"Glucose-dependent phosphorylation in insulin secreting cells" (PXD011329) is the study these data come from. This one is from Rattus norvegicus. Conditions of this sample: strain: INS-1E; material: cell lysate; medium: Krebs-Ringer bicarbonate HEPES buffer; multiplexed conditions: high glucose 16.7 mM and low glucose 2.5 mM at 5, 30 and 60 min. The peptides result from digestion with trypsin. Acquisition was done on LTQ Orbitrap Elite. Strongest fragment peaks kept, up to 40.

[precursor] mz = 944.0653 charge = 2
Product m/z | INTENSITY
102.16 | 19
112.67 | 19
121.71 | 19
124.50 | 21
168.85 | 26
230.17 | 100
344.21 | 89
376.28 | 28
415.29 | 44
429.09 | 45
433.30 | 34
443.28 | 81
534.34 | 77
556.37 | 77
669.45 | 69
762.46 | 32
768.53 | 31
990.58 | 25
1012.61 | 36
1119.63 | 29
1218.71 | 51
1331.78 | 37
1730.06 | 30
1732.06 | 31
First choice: [TMT6plex]-NVLIVEDIIDTGK[TMT6plex]
Est. probability: 0.99
Elemental formula: C79[13C]8H149N17[15N]2O26
Theoretical neutral mass: 1886.1130 Da
Neutral mass: 1886.116 Da
Assigned peaks: 230.17 [intact tag], 344.21 [b1], 376.28 [y1], 415.29 [a2], 433.30 [y2], 443.28 [b2], 534.34 [y3], 556.37 [b3], 669.45 [b4], 762.46 [y5], 768.53 [b5], 990.58 [y7], 1012.61 [b7], 1119.63 [y8], 1218.71 [y9], 1331.78 [y10]